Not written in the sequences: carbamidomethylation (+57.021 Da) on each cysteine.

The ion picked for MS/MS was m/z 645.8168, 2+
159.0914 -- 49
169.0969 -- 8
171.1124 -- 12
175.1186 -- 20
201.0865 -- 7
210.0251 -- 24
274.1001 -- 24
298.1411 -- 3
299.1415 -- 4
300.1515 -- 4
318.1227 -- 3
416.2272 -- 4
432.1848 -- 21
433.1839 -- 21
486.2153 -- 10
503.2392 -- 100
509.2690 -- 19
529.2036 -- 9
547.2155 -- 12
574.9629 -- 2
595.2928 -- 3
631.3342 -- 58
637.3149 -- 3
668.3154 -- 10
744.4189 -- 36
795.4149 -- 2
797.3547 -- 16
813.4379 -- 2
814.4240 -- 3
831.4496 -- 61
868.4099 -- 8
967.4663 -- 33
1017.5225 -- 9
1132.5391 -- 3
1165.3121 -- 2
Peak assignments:
y1 +R	175.1186
y4 +PAC	503.2392
y5 +K	631.3342
y6 +I	744.4189
y7 +S	831.4496
y7²⁺	416.2272
y8 +W	1017.5225
y8²⁺	509.2690
y10²⁺ +GD	595.2928
b3 +TGD	274.1001
b5 +WS	547.2155
y2-NH3	318.1227
y4-NH3	486.2153
y7-H2O	813.4379
y7-NH3	814.4240
b5-H2O	529.2036
b8-NH3	868.4099
int(PA)	169.0969
immonium W	159.0914
Assignment: TGDWSIKPACR
ID confidence: 0.99
Runners-up: nothing close
Mass error: +0.3 ppm
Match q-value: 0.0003
From protein: Beta-2-glycoprotein 1 (LOC106564885, A0A1S3L7B6)
Taxon: Salmo salar
Measured neutral mass: 1289.619 Da

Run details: Sample source (organism): Salmo salar. Sample details: material: blood plasma. Digestion enzyme: trypsin. The instrument was Q Exactive.